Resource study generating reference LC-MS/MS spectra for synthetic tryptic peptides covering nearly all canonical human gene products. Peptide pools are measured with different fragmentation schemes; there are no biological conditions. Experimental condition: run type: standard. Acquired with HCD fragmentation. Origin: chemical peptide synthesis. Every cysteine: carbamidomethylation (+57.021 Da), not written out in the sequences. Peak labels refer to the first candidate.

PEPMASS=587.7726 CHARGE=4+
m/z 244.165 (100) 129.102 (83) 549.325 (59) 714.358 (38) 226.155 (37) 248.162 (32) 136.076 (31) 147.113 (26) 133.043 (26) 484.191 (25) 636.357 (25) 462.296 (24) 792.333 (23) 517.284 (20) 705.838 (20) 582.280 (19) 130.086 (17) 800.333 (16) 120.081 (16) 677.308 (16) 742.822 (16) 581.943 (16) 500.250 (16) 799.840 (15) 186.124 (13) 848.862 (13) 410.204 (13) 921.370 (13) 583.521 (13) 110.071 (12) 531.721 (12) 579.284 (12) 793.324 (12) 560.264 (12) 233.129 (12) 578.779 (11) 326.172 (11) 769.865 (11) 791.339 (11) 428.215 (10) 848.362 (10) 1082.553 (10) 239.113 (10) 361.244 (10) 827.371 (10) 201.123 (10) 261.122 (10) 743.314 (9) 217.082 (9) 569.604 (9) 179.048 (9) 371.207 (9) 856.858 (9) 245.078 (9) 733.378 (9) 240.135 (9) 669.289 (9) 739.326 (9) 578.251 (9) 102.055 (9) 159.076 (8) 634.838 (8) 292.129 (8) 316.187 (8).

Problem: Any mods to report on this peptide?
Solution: No reportable modification.

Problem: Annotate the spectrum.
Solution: 147.113 y1 +K; 248.162 y2 +T; 361.244 y3 +L; 462.296 y4 +T; 549.325 y5 +S; 636.357 y6 +S; 1082.553 y10; 714.358 y13 2+ +CGK; 226.155 b2 +KP; 517.284 b4 +YQ; 677.308 b5 +C; 792.333 b6 +D; 921.370 b7 +E; 669.289 b11 2+; 742.822 b12 2+ +F; 799.840 b13 2+ +N; 856.858 b14 2+ +N; 129.102 y1-H2O; 130.086 y1-NH3; 733.378 y7-NH3; 705.838 y13-NH3 2+; 769.865 y14-H2O 2+; 827.371 y15-H2O 2+; 371.207 b3-H2O; 500.250 b4-NH3; 791.339 b13-NH3 2+; 848.362 b14-NH3 2+; 583.521 parent-NH3 4+; 186.124 internal GK; 217.082 internal DE-CO; 233.129 internal PY-CO; 245.078 internal DE; 261.122 internal PY; 292.129 internal YQ; 316.187 internal TLT; 102.055 E immonium; 120.081 F immonium; 133.043 C(cam) immonium; 136.076 Y immonium; 848.862 b14-NH3 2+ isotope

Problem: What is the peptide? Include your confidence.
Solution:
- KPYQCDECGKAFNNSSTLTK: 99%

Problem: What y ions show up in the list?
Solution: y1, y2, y3, y4, y5, y6, y10 and y13.

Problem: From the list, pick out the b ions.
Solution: b2, b4, b5, b6, b7, b11, b12, b13 and b14.

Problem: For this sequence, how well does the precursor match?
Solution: Compared with the calculated m/z (587.7716), the error amounts to +1.7 ppm.

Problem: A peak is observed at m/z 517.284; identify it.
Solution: The ion at m/z 517.284 is b4, corresponding to the first 4 residues (KPYQ), charge 1+.